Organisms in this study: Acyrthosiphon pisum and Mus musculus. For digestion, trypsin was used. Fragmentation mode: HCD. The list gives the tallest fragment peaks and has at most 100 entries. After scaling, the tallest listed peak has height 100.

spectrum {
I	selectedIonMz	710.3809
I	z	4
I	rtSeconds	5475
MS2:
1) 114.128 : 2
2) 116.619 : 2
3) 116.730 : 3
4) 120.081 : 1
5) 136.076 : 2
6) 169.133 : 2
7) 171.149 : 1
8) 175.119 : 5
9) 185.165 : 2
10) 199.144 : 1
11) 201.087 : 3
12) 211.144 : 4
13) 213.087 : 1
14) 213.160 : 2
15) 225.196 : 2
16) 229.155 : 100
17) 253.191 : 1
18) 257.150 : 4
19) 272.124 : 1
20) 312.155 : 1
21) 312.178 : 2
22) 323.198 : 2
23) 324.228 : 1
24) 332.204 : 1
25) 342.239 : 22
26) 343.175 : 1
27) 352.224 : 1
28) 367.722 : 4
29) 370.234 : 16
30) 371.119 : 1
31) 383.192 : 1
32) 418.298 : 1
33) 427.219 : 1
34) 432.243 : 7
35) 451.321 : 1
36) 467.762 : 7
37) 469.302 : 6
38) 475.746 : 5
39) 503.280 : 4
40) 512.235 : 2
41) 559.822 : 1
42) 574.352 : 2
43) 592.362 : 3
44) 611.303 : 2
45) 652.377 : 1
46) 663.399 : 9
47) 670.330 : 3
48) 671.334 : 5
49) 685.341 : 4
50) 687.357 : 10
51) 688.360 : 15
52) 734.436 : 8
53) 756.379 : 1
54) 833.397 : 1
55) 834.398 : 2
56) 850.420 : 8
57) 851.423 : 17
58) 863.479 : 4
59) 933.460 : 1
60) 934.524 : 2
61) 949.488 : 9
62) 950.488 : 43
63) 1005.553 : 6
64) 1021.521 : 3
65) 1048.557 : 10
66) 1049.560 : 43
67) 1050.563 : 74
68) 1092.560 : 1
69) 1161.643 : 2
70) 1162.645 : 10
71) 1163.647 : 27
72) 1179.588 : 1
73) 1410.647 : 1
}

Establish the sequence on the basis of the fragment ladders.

From precursor m/z 710.3809 and charge 4+, the neutral mass comes to 2837.494 Da.

y ladder from the C-terminus, baseline water + proton = 19.018:
y1 175.119: +156.101 = R
y2 312.178: +137.059 = H
y 685.341: +373.163 = residues not identified by this step
y 756.379: +71.038 = A
y 950.488: +194.109 = maybe P + P
y 1021.521: +71.033 = A
y 1092.560: +71.039 = A
y 1179.588: +87.028 = S
From the last y ion up to MH+: 1658.91 = residues not identified by this step

With a proton (1.007) as the starting point, the b ladder from the N-terminus reads:
b1 418.298: +417.291 = L/I with the terminal +304.21
b3 592.362: +174.064 = maybe S + S
b4 663.399: +71.037 = A
b5 734.436: +71.037 = A
b6 863.479: +129.043 = E
b7 934.524: +71.045 = A
b8 1005.553: +71.029 = A

Across the two ladders, b 1005.553 to the complement of y 1179.588: 654.37 = residues not identified by this step

Together the steps give (tmtpro)-L(174.064 Da)AAEAA(654.37 Da)SAA(194.109 Da)A(373.163 Da)HR, with each open stretch written as its mass. Leu and Ile weigh the same, so both are written L.

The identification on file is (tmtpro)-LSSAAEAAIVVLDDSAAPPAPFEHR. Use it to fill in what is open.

174.064 Da is SS, whose residues add up to 174.064.
654.37 Da is IVVLDD, whose residues add up to 654.359.
194.109 Da is PP, whose residues add up to 194.106.
373.163 Da is PFE, whose residues add up to 373.164.
Whole peptide: calculated 2837.488 Da, measured 2837.494.

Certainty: confident
Fragment ions: 950.488 y8; 663.399 b4; 734.436 b5; 1005.553 b8; 475.746 y8++; 175.119 y1; 685.341 y5; 863.479 b6; 1021.521 y9; 592.362 b3; 312.178 y2; 574.352 b3-H2O; 934.524 b7; 933.460 y8-NH3; 418.298 b1; 120.081 imm(F); 756.379 y6; 1092.560 y10; 427.219 y7++; 1179.588 y11; 343.175 y5++